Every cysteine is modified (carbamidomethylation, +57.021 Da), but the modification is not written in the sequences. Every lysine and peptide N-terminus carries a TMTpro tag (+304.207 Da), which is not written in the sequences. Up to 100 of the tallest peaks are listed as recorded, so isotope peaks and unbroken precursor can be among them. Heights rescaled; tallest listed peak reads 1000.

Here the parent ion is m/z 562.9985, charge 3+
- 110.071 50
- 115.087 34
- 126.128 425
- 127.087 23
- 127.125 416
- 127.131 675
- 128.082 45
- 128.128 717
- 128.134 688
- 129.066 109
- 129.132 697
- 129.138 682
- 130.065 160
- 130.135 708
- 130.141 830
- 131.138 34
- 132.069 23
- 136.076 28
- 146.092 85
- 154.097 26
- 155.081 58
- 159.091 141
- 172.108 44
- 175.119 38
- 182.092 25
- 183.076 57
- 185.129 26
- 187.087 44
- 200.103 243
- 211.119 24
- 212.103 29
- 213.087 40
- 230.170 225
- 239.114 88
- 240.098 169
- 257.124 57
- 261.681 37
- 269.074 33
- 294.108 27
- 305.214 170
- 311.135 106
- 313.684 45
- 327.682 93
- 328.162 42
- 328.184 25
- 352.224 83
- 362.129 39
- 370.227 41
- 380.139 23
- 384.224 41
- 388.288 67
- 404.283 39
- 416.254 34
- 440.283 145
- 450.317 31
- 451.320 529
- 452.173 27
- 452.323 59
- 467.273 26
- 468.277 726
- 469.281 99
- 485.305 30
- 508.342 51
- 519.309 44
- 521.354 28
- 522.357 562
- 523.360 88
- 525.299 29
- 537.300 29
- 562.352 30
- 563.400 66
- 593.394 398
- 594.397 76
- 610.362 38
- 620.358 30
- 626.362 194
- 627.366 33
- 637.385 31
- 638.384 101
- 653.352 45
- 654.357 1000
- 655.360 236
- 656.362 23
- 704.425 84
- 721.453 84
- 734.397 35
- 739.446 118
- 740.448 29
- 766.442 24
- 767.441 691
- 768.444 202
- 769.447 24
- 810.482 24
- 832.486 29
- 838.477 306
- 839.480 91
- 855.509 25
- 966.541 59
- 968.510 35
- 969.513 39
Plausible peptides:
1. YWLAQQAAK [99%]
Modifications: only the fixed ones | Error: -0.8 ppm | Intensity explained: 82% | Bond coverage: 8 of 8 | Protein's organism: Homo sapiens | Order not fixed by the main ion series: none
Explained peaks:
b2: 654.357
reporter: 130.141
b1: 468.277
reporter: 128.128
reporter: 130.135
reporter: 129.132
b3: 767.441
reporter: 128.134
reporter: 129.138
reporter: 127.131
y2: 522.357
y1: 451.320
reporter: 126.128
reporter: 127.125
y3: 593.394
b4: 838.477
int AQ: 200.103
b2 isotope: 655.360
b3 isotope: 768.444
a2: 626.362
tag ion: 305.214
a1: 440.283
W immonium: 159.091
a3: 739.446
b1 isotope: 469.281
b4 isotope: 839.480
y2 isotope: 523.360
y4-NH3: 704.425
y4: 721.453
y3 isotope: 594.397
b5: 966.541
y1 isotope: 452.323
int QQ: 257.124
int AQ-CO: 172.108
int AQQ: 328.162
y8 2+: 610.362
y2 2+: 261.681
reporter: 131.138
a2 isotope: 627.366
a3 isotope: 740.448
y5-NH3: 832.486
Y immonium: 136.076
int LA: 185.129
b3 2nd isotope: 769.447
a4: 810.482
b2 2nd isotope: 656.362

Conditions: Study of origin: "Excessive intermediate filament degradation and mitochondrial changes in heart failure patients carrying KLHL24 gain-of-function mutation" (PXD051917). Origin (species): Homo sapiens. The sample was digested using trypsin. The instrument in this experiment was Orbitrap Exploris 480; ions were fragmented by HCD.